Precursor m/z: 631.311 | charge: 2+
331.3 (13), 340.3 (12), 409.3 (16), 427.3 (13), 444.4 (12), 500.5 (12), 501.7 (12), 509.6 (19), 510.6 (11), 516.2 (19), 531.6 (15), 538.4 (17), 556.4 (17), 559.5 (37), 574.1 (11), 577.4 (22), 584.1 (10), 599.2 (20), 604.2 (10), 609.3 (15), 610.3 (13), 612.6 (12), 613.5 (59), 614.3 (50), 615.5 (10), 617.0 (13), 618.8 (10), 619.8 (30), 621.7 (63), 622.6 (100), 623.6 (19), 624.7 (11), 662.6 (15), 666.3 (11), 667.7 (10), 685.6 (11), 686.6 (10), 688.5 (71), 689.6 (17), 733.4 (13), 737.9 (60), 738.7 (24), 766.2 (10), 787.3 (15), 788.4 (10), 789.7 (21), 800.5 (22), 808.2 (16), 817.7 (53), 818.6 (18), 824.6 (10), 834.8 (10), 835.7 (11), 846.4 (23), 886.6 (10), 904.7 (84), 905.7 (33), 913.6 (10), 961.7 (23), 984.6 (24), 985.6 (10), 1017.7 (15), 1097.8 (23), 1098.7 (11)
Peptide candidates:
  EDLSEEDLALK (confidence 0.99)
Modifications: none; Formula: C53H88N12O23; Backbone bonds with an ion: 7 of 10; Precursor neutral mass: 1260.607 Da; Order not fixed by the main ion series: E1-D2, A9-K11
Interpreted peaks:
y3	331.3
y4	444.4
y5	559.5
y6	688.5
y7	817.7
y8	904.7
y9	1017.7
y9++	509.6
y8-H2O	886.6
b3-H2O	340.3
b4-H2O	427.3
b5-H2O	556.4
b8-H2O	913.6
b9-H2O	984.6
b10-H2O	1097.8
y7-NH3 or b7-H2O	800.5
p-H2O++	622.6
y6 isotope	689.6
y8 isotope	905.7
b9-H2O isotope	985.6
b10-H2O isotope	1098.7

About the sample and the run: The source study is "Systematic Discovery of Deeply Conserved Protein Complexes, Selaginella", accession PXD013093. In terms of species, the sample is from Selaginella moellendorffii. Sample conditions: run type: fraction series; material: green tissue; extract: native protein extract, size exclusion chromatography; fraction: SEC fraction 06. Enzyme: trypsin. Tandem mass spectra were obtained on Orbitrap Fusion Lumos. Fragment masses are of low resolution, good to about 0.5 m/z.